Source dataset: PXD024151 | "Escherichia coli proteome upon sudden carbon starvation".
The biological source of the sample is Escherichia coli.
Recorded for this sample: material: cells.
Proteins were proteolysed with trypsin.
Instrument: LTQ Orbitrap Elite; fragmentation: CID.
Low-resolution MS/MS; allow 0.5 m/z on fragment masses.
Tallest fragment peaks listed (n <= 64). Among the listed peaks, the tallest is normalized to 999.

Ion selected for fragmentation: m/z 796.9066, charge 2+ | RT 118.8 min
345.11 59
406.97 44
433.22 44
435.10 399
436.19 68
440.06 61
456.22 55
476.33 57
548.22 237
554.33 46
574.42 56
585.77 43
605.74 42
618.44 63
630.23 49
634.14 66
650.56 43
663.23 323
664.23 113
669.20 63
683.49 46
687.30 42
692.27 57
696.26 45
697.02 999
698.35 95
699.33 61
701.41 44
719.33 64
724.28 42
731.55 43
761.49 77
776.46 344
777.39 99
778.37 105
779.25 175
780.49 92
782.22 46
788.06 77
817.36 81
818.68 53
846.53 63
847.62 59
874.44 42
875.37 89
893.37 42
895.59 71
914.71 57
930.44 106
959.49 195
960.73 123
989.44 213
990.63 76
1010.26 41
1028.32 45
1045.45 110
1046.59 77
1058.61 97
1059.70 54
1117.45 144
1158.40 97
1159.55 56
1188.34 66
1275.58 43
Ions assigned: 435.10 is y3, 436.19 is y3 isotope, 548.22 is y4, 663.23 is y5, 664.23 is y5 isotope, 776.46 is y6, 777.39 is y6 isotope, 817.36 is b8, 875.37 is y7, 930.44 is b9, 989.44 is y8, 990.63 is y8 isotope, 1045.45 is b10, 1046.59 is b10 isotope, 1117.45 is y9, 1158.40 is b11, 1159.55 is b11 isotope, 1275.58 is y11
Hits:
- FGLSAQNVLDIC[Carbamidomethyl]QK (probable)
Formula: C69H113N19O22S; Mass error: -2.6 ppm; Explained intensity: 41%; Neutral mass: 1591.799 Da